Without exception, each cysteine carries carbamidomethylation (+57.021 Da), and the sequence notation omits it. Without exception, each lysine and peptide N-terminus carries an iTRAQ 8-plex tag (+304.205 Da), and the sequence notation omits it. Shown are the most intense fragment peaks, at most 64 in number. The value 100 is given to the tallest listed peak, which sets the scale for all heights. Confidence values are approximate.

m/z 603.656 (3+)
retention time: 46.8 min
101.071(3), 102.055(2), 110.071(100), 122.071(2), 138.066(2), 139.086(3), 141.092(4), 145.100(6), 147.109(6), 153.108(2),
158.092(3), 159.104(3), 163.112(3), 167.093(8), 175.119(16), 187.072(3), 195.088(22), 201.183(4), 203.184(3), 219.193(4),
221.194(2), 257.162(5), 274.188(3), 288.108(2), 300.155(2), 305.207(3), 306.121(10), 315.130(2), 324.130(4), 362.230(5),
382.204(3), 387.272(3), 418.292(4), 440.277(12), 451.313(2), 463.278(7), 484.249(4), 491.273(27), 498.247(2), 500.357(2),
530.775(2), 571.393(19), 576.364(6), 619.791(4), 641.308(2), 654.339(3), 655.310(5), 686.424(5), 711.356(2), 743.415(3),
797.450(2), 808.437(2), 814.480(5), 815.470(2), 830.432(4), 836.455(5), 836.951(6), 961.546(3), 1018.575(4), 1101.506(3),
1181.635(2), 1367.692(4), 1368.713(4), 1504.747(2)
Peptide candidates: {"HGEYGFQN(+0.98)ALIVR": 0.99}
Modified residues: deamidation on N8
Elemental formula: C75[13C]7H125N22[15N]O23
Monoisotopic mass: 1807.9524 Da
Share of listed intensity explained: 49%
Cleavages seen: 11 of 12
Neutral mass: 1807.946 Da
Stretches of unproven order: G2-E3
Assignments:
101.071,imm. Q
102.055,imm. E
110.071,imm. H
158.092,y1-NH3
175.119,y1
187.072,internal GE
257.162,y2-NH3
274.188,y2
300.155,internal N(+0.98)AL
315.130,internal QN(+0.98)A
387.272,y3
498.247,b6²⁺
500.357,y4
571.393,y5
619.791,b8²⁺
655.310,b9²⁺
686.424,y6
797.450,y7-NH3
814.480,y7
961.546,y8
1018.575,y9
1181.635,y10
1367.692,y12

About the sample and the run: The origin of the sample is Capra hircus. The peptides come from proteins digested with trypsin. The instrument used was Q Exactive HF.